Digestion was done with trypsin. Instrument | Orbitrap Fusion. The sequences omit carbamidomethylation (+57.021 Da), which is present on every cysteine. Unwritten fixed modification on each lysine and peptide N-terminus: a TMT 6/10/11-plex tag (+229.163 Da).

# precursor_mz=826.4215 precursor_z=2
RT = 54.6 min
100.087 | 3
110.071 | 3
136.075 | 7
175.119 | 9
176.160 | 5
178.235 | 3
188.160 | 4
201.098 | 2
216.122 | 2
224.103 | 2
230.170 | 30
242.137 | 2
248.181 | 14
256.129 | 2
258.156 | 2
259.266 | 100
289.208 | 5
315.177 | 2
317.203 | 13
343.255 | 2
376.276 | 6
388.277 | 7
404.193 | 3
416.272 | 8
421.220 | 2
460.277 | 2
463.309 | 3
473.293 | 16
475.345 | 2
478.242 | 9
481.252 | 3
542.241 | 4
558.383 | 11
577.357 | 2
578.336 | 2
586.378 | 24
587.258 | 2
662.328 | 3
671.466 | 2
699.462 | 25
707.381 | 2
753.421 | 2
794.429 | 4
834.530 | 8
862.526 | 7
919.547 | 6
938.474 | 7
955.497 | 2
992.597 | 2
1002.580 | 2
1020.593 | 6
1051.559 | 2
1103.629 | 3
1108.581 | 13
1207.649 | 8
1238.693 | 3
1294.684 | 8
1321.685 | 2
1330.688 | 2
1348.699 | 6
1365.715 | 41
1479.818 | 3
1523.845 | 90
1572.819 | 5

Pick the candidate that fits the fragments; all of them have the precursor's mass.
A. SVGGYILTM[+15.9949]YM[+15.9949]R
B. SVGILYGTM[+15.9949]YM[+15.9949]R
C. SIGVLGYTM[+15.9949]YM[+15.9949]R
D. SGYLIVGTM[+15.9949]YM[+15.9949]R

Best fit: B
Matched b and y ions: 7 for A, 10 for B, 7 for C and 6 for D.

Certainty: 99%
Labelled peaks: intact tag (230.170); b(5) (699.462); b(4) (586.378); b(3) (473.293); b(1) (317.203); a(4) (558.383); y(1) (175.119); a(6) (834.530); b(2) (416.272); Y immonium (136.075); b(6) (862.526); a(2) (388.277); b(7) (919.547); b(8) (1020.593); a(1) (289.208); precursor-64^2 (794.429); b(9)-64 (1103.629); a(8) (992.597); y(3)-64 (421.220); a(5) (671.466); b(8)-18 (1002.580); b(10) (1330.688); y(2)-64 (258.156)